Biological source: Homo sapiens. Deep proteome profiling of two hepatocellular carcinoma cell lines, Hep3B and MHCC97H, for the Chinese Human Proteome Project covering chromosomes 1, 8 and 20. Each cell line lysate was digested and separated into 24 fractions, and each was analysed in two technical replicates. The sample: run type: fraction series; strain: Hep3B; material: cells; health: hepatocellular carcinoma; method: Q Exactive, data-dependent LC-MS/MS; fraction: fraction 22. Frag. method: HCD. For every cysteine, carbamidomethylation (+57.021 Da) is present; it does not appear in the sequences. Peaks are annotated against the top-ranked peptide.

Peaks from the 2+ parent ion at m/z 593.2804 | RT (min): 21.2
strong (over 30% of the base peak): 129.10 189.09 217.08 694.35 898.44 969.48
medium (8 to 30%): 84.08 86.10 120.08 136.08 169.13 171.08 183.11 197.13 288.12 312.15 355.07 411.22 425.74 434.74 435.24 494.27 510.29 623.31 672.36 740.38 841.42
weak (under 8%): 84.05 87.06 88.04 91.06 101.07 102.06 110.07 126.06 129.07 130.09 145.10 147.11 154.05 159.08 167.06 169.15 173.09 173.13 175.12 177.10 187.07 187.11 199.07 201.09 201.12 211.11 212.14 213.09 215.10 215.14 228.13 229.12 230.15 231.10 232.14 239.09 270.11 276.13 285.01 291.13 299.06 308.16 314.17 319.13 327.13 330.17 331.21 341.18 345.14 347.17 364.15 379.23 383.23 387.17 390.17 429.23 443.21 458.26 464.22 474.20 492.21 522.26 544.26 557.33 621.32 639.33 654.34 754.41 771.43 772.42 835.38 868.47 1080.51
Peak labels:
| m/z | ion |
|---|---|
| 175.12 | y1 |
| 232.14 | y2 |
| 331.21 | y3 |
| 494.27 | y4 |
| 623.31 | y5 |
| 694.35 | y6 |
| 841.42 | y7 |
| 898.44 | y8 |
| 969.48 | y9 |
| 217.08 | b2 |
| 288.12 | b3 |
| 345.14 | b4 |
| 492.21 | b5 |
| 1080.51 | y10-18 |
| 199.07 | b2-18 |
| 270.11 | b3-18 |
| 327.13 | b4-18 |
| 189.09 | a2 |
| 464.22 | a5 |
| 101.07 | internal AG-28 |
| 129.07 | internal AG |
| 173.09 | internal EA-28 |
| 201.09 | internal EA |
| 276.13 | internal AGF |
| 347.17 | internal AGFA |
| 364.15 | internal AEY |
| 84.05 | imm(E-18) |
| 102.06 | imm(E) |
| 120.08 | imm(F) |
| 136.08 | imm(Y) |
Proposed peptide: SEAGFAEYVGR, secure
Modifications: none
Precursor error: +0.0 ppm
Protein match: Thiosulfate sulfurtransferase (TST, Q16762)
Residues whose order the peaks leave open: S1-E2